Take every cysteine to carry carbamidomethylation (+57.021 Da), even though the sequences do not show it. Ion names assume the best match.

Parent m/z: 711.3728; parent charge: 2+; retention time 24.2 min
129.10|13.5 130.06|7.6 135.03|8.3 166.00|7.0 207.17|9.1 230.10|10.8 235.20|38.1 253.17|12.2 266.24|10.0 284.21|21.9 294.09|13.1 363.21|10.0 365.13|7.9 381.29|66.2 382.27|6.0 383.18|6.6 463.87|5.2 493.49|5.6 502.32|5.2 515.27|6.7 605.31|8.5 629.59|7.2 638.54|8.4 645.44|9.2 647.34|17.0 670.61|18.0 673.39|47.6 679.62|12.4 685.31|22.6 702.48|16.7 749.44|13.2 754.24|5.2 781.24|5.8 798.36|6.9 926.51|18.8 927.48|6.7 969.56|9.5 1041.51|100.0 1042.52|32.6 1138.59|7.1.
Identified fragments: 284.21 (y2+), 381.29 (y3+), 781.24 (y7+), 383.18 (b3+), 754.24 (b6+), 926.51 (b8+), 463.87 (b8++), 1041.51 (b9+), 1138.59 (b10+), 638.54 (b11++), 129.10 (y1-H2O+), 266.24 (y2-H2O+), 363.21 (y3-H2O+), 365.13 (b3-H2O+), 702.48 (precursor-H2O++), 382.27 (y3+ isotope), 927.48 (b8+ isotope), 1042.52 (b9+ isotope)
Peptide candidates:
- LIREELGDDPHK - 99%
Calculated mass: 1420.7310 Da | Precursor error: +0.0 ppm | Explained intensity: 54% | Protein: Bbc-1 (MSMEI_1315, I7FFZ0) | Residues: 111-122 | Order not fixed by the main ion series: L1-R3, G7-D8

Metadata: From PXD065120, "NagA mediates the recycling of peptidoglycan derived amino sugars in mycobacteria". The sample was prepared from Mycolicibacterium smegmatis. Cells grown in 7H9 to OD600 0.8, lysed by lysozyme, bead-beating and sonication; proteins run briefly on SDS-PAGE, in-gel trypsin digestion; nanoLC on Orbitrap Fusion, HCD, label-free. Enzymatic digestion was performed using trypsin. Note that the instrument was Orbitrap Fusion. Fragment tolerance: 0.5 m/z.